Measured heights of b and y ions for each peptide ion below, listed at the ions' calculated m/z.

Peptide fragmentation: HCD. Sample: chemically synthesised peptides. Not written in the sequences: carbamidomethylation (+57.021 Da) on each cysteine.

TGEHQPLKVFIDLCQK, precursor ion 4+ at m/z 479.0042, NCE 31
147.113 : 9 [y1]
159.076 : 12 [b2]
213.093 : 2 [b4^2]
274.647 : 7 [y4^2]
275.171 : 16 [y2]
277.122 : 12 [b5^2]
388.702 : 1 [y6^2]
425.178 : 19 [b4]
435.202 : 78 [y3]
446.238 : 5 [b8^2]
454.260 : 2 [y11^3]
455.910 : 5 [b12^3]
495.772 : 19 [b9^2]
511.771 : 2 [y8^2]
542.633 : 7 [y13^3]
548.286 : 55 [y4]
553.237 : 23 [b5]
569.306 : 33 [b10^2]
575.818 : 8 [y9^2]
604.654 : 18 [y15^3]
625.848 : 4 [b11^2]
632.360 : 2 [y10^2]
650.289 : 2 [b6]
663.313 : 100 [y5]
680.886 : 16 [y11^2]
683.362 : 28 [b12^2]
739.904 : 2 [b13^2]
763.373 : 20 [b7]
776.397 : 22 [y6]
891.468 : 6 [b8]
923.466 : 28 [y7]
990.537 : 2 [b9]
1022.534 : 12 [y8]
1150.629 : 3 [y9]

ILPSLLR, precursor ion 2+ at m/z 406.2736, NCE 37
175.119 : 33 [y1]
227.175 : 9 [b2]
288.203 : 7 [y2]
293.190 : 15 [y5^2]
401.287 : 17 [y3]
411.260 : 4 [b4]
488.319 : 77 [y4]
585.372 : 100 [y5]
698.456 : 3 [y6]

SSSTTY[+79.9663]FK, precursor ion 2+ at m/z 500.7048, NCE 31
147.113 : 22 [y1]
175.071 : 58 [b2]
294.181 : 28 [y2]
319.633 : 2 [y4^2]
370.157 : 2 [y5^2]
537.211 : 43 [y3]
638.259 : 85 [y4]
739.306 : 64 [y5]
826.338 : 100 [y6]
913.370 : 12 [y7]

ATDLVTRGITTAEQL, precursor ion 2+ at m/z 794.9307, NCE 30
132.102 : 15 [y1]
173.092 : 29 [b2]
260.160 : 57 [y2]
288.119 : 48 [b3]
389.203 : 11 [y3]
401.203 : 26 [b4]
407.725 : 2 [b8^2]
460.240 : 5 [y4]
464.267 : 6 [b9^2]
500.271 : 12 [b5]
514.790 : 4 [b10^2]
561.288 : 8 [y5]
565.314 : 7 [b11^2]
600.833 : 3 [b12^2]
601.319 : 3 [b6]
662.336 : 7 [y6]
665.354 : 5 [b13^2]
729.383 : 6 [b14^2]
757.420 : 24 [b7]
814.442 : 13 [b8]
927.526 : 87 [b9]
988.542 : 7 [y9]
1028.573 : 48 [b10]
1089.590 : 34 [y10]
1129.621 : 40 [b11]
1188.658 : 17 [y11]
1200.658 : 65 [b12]
1329.701 : 100 [b13]
1416.769 : 5 [y13]
1457.759 : 5 [b14]

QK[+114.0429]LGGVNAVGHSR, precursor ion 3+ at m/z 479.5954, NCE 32
175.119 : 7 [y1]
200.109 : 4 [y3^2]
228.619 : 10 [y4^2]
262.151 : 9 [y2]
278.154 : 8 [y5^2]
313.672 : 6 [y6^2]
370.694 : 7 [y7^2]
371.204 : 4 [b2]
399.210 : 15 [y3]
406.225 : 3 [b7^2]
448.738 : 3 [y9^2]
456.231 : 100 [y4]
477.249 : 9 [y10^2]
484.288 : 3 [b3]
533.791 : 7 [y11^2]
555.300 : 42 [y5]
626.337 : 25 [y6]
697.399 : 4 [b6]
740.380 : 20 [y7]
811.442 : 6 [b7]
882.479 : 4 [b8]
953.491 : 3 [y10]

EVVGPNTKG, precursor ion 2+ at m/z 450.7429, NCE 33
204.134 : 11 [y2]
229.118 : 26 [b2]
258.642 : 26 [y5^2]
305.182 : 13 [y3]
336.687 : 2 [y7^2]
419.225 : 9 [y4]
516.278 : 35 [y5]
573.299 : 100 [y6]
672.367 : 55 [y7]

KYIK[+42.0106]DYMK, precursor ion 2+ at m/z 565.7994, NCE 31
147.113 : 34 [y1]
278.153 : 18 [y2]
292.166 : 10 [b2]
345.695 : 2 [b5^2]
405.250 : 8 [b3]
420.220 : 3 [y6^2]
441.217 : 31 [y3]
556.244 : 20 [y4]
575.355 : 6 [b4]
690.382 : 27 [b5]
726.349 : 49 [y5]
839.433 : 84 [y6]
853.445 : 22 [b6]
984.486 : 15 [b7]
1002.496 : 100 [y7]

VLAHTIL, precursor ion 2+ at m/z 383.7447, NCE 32
132.102 : 100 [y1]
213.160 : 39 [b2]
245.186 : 6 [y2]
261.655 : 9 [b5^2]
346.234 : 6 [y3]
421.256 : 42 [b4]
483.293 : 45 [y4]
522.303 : 67 [b5]
554.330 : 48 [y5]
635.388 : 9 [b6]
667.414 : 27 [y6]

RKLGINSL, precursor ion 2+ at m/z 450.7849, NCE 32
132.102 : 51 [y1]
219.134 : 92 [y2]
284.700 : 5 [b5^2]
285.203 : 9 [b2]
341.722 : 20 [b6^2]
385.238 : 45 [b7^2]
398.287 : 18 [b3]
455.309 : 30 [b4]
568.393 : 88 [b5]
682.436 : 100 [b6]
769.468 : 25 [b7]

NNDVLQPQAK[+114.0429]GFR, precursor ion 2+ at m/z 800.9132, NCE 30
175.119 : 3 [y1]
229.093 : 15 [b2]
322.187 : 1 [y2]
344.120 : 36 [b3]
379.209 : 5 [y3]
443.188 : 25 [b4]
459.251 : 2 [y7^2]
556.273 : 8 [b5]
621.347 : 3 [y4]
684.331 : 4 [b6]
692.384 : 5 [y5]
743.892 : 2 [y12^2]
820.442 : 1 [y6]
917.495 : 100 [y7]
1045.554 : 33 [y8]
1158.638 : 33 [y9]
1257.706 : 6 [y10]
1372.733 : 3 [y11]